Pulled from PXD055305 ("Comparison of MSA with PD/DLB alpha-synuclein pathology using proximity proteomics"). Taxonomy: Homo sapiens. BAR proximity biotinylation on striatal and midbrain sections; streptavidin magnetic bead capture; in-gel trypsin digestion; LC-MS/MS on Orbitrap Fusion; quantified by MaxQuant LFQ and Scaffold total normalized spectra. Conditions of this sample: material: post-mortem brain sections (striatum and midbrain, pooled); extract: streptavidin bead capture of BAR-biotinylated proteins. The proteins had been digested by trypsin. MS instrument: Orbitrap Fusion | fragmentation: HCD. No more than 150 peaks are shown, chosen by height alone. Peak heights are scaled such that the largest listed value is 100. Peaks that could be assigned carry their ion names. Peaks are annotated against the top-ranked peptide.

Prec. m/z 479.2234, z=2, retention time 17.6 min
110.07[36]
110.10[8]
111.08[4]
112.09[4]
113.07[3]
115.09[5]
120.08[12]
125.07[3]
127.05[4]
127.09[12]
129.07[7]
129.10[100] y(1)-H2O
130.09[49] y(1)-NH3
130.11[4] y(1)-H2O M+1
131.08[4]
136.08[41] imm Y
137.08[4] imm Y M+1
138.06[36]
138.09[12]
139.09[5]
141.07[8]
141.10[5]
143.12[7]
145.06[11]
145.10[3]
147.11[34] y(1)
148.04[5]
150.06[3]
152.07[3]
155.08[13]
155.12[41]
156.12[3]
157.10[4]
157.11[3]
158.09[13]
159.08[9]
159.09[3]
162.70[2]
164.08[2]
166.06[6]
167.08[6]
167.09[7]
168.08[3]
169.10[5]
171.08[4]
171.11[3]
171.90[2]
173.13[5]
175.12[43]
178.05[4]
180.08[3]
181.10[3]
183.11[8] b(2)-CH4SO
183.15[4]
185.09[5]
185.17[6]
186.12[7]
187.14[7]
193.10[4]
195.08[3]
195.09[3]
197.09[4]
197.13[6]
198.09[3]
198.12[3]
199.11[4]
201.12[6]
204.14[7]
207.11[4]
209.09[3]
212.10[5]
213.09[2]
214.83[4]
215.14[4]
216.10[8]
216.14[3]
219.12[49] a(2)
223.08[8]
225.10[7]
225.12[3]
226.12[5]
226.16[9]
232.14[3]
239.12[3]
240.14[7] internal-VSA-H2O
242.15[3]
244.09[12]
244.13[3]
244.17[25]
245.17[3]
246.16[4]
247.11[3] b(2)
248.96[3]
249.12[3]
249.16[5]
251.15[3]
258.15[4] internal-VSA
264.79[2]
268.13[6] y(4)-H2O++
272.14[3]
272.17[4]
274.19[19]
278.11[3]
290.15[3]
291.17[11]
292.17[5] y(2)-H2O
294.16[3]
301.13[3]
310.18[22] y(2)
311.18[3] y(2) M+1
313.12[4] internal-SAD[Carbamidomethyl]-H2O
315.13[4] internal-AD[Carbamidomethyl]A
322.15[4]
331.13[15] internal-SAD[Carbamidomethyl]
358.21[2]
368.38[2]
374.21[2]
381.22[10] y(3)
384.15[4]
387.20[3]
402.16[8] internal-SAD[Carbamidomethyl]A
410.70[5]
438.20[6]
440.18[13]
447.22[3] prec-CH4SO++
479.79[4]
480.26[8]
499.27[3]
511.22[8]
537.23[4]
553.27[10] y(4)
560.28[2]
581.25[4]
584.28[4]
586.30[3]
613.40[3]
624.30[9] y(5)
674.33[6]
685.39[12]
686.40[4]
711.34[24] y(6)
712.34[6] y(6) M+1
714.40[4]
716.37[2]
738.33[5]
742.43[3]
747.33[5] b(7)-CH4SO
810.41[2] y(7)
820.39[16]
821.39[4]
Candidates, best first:
  M[Oxidation]VSAD[Carbamidomethyl]AYK - 90%
Error: +5.1 ppm; Explained intensity: 36%; Backbone bonds with an ion: 7 of 7; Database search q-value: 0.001; From protein: 2',3'-cyclic-nucleotide 3'-phosphodiesterase (CNP, P09543); Position in protein: 80-87; Measured neutral mass: 956.432 Da; Residues whose order the peaks leave open: none